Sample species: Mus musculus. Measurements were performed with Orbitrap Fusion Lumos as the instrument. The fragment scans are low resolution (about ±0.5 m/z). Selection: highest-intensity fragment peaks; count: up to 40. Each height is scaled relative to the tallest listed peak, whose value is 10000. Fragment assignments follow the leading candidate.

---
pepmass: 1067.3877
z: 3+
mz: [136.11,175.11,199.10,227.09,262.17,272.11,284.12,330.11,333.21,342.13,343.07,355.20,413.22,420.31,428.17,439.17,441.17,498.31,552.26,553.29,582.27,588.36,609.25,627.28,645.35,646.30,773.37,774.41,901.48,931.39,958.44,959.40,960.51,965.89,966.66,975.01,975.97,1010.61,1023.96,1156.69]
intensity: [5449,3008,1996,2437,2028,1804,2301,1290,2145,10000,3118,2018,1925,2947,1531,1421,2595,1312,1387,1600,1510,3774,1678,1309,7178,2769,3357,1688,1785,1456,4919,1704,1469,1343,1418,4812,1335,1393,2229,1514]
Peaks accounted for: no ion series assigned
Sequence: none found
Neutral mass: 3199.141 Da